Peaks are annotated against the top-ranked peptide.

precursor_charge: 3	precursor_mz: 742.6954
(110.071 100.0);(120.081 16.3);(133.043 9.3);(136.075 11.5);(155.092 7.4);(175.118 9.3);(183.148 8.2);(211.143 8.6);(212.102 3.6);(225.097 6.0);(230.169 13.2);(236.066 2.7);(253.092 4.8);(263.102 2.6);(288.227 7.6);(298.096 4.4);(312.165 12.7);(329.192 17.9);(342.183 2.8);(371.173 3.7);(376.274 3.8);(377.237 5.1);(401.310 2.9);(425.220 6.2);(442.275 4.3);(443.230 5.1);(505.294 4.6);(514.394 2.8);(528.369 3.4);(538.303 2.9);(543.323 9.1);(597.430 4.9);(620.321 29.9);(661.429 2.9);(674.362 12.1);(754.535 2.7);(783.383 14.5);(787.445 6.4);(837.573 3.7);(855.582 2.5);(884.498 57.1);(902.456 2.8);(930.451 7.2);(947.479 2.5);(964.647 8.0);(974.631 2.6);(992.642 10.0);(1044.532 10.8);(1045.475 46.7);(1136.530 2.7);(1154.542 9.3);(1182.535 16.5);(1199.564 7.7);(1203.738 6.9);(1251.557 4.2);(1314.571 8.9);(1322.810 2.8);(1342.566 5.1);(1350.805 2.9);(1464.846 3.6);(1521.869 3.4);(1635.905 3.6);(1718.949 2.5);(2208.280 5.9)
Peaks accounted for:
imm H: 110.07
imm F: 120.08
imm C(cam): 133.04
imm Y: 136.08
y1: 175.12
int PL-CO: 183.15
int PL: 211.14
int DH-CO: 225.10
whole tag: 230.17
int DH: 253.09
int FD: 263.10
int HC[Carbamidomethyl]: 298.10
y3-NH3: 312.17
y3: 329.19
int PLM: 342.18
int C[Carbamidomethyl]PL: 371.17
b1: 377.24
y4: 442.28
int PLMT: 443.23
b2: 505.29
y5: 543.32
b3: 620.32
y6: 674.36
b4: 783.38
y7: 787.45
y8: 884.50
a5: 902.46
b5: 930.45
y9: 1044.53
b6: 1045.48
a7: 1154.54
b7: 1182.54
a8: 1314.57
b8: 1342.57
Best hit: [TMT6plex]-FQDYFDHC[Carbamidomethyl]PLMTIPGR [0.99]
Modifications: a TMT 6/10/11-plex tag on the N-terminus and carbamidomethylation on C8
Formula: C98[13C]4H149N24[15N]O27S2
Matched intensity: 79%
Bond coverage: 14 of 15
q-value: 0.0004
Order not fixed by the main ion series: P14-G15

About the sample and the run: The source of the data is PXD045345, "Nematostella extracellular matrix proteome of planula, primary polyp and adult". Taxon: Nematostella vectensis. The sample: material: decellularized mesoglea (extracellular matrix). The protease used was trypsin. Instrument: Q Exactive.